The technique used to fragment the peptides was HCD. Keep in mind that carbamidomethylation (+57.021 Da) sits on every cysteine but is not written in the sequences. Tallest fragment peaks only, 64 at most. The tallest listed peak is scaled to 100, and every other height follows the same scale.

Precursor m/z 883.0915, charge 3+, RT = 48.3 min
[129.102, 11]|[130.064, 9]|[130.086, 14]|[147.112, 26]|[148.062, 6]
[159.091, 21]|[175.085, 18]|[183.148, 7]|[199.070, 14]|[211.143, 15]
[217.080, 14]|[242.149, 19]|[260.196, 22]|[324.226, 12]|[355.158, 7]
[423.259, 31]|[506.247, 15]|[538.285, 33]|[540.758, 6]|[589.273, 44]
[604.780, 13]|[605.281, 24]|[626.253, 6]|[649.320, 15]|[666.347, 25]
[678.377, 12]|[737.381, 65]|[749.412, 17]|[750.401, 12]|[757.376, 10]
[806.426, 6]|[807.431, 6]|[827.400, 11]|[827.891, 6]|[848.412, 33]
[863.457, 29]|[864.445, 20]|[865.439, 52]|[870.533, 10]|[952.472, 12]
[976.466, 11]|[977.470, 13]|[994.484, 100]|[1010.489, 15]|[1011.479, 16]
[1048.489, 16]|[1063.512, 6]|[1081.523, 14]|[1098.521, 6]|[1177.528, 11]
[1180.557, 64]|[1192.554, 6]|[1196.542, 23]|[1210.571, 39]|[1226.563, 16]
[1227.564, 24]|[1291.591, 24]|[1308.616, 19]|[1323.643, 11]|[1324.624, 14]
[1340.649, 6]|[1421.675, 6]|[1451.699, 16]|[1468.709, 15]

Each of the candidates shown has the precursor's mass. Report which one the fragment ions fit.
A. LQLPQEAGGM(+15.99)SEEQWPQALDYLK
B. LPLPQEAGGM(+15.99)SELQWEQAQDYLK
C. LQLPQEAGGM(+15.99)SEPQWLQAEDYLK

(B)
Matching b and y ions: 5 for A, 18 for B and 5 for C.

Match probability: 0.99
Labelled peaks: 129.102 -> y1-H2O; 130.086 -> y1-NH3; 147.112 -> y1; 159.091 -> imm. W; 183.148 -> a2; 199.070 -> SE-H2O internal; 211.143 -> b2; 217.080 -> SE internal; 242.149 -> LQ internal; 260.196 -> y2; 324.226 -> b3; 355.158 -> PQE internal; 423.259 -> y3; 538.285 -> y4; 649.320 -> y5-NH3; 666.347 -> y5; 678.377 -> b6; 737.381 -> y6; 749.412 -> b7; 806.426 -> b8; 807.431 -> b8 13C; 848.412 -> y7-NH3; 863.457 -> b9; 865.439 -> y7; 976.466 -> y8-H2O; 977.470 -> y8-H2O 13C; 994.484 -> y8; 1010.489 -> b10; 1180.557 -> y9; 1226.563 -> b12; 1291.591 -> y10-NH3; 1308.616 -> y10